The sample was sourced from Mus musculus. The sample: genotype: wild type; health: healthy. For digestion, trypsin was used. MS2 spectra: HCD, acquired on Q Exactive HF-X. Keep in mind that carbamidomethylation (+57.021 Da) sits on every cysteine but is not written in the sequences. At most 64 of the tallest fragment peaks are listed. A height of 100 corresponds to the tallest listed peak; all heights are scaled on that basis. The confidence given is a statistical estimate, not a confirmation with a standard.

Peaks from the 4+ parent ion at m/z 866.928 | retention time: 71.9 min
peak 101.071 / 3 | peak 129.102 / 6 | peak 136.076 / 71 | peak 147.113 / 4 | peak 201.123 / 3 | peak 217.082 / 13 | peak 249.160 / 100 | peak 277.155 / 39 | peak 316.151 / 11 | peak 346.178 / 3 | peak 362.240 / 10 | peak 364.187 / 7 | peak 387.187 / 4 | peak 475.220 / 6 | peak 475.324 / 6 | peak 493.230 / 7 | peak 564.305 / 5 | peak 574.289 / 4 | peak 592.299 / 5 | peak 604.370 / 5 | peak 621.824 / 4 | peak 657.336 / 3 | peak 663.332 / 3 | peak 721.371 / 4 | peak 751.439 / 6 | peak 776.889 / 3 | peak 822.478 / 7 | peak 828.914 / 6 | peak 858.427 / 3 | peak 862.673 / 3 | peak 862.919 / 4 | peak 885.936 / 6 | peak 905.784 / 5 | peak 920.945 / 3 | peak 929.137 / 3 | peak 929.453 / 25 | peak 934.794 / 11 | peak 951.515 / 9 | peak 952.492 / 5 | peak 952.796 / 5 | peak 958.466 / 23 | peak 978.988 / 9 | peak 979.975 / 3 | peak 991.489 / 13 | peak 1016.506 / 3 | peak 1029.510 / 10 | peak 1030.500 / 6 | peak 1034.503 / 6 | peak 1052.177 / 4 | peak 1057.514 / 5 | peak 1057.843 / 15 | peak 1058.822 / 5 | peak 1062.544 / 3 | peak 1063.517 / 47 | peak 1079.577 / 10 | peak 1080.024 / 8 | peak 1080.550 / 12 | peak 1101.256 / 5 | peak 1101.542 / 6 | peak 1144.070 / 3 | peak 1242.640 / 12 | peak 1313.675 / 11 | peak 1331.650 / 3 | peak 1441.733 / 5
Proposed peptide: YLSEVASGENKQTTVSNSQQAYQEAFEISKK
Est. probability: 99%
Protein match: 14-3-3 protein beta/alpha (Ywhab, Q9CQV8) | Residues the ladder does not order: Y1-L2, G8-K11, S18-Q19, S29-K30
Labelled peaks: imm. Q 101.071 | y1-H2O 129.102 | imm. Y 136.076 | y1 147.113 | int(LS) 201.123 | int(SE) 217.082 | a2 249.160 | b2 277.155 | int(SEV) 316.151 | b3-H2O 346.178 | y3 362.240 | b3 364.187 | int(SEVA) 387.187 | b4-H2O 475.220 | y4 475.324 | b4 493.230 | a5 564.305 | b5-H2O 574.289 | b5 592.299 | y5 604.370 | y10^2 621.824 | y11^2 657.336 | b6 663.332 | y12^2 721.371 | y6 751.439 | y13-NH3^2 776.889 | y7 822.478 | y14^2 828.914 | parent-NH3^4 862.673 | parent-NH3^4 M+1 862.919 | y15^2 885.936 | y24^3 905.784 | y16-NH3^2 920.945 | y16^2 929.453 | y25^3 934.794 | y8 951.515 | y26^3 958.466 | y17^2 978.988 | y27^3 991.489 | y18^2 1029.510 | y28^3 1034.503 | y9-NH3 1062.544 | y29^3 1063.517 | y9 1079.577 | y19^2 1080.024 | y20^2 1144.070 | y10 1242.640 | y11 1313.675 | y12 1441.733